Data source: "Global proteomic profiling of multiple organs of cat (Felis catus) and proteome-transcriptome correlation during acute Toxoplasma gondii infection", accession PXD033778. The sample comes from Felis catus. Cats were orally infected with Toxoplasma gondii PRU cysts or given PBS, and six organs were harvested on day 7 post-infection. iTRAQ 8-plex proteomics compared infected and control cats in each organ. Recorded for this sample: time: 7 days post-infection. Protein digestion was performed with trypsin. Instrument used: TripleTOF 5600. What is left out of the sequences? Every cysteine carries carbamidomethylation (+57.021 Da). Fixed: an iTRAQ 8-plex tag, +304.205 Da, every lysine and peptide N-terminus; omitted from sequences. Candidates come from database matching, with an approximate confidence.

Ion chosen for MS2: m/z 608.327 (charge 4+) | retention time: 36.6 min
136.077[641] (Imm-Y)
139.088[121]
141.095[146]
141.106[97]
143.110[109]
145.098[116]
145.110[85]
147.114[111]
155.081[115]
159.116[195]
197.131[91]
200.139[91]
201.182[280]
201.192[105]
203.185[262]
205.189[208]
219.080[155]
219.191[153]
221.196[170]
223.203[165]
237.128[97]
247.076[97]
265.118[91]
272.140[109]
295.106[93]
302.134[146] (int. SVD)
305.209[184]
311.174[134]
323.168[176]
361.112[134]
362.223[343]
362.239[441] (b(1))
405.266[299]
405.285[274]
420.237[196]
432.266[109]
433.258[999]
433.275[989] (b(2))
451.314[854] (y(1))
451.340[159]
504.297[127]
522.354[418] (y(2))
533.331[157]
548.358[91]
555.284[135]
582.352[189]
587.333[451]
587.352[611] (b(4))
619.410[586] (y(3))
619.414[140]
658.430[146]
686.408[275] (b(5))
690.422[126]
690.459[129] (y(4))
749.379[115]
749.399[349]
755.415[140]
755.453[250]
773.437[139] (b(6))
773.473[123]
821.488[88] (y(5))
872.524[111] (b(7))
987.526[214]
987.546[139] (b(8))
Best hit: GAPGVSVDMNITYMAPAK (prob. 99%)
Explained intensity: 38% | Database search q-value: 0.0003 | From protein: Thioesterase domain-containing protein (ACOT13, A0ABI7ZDU6) | Location: 78-95 | Species: Felis catus | Measured neutral mass: 2429.279 Da | Residues whose order the peaks leave open: P3-G4, M9-Y13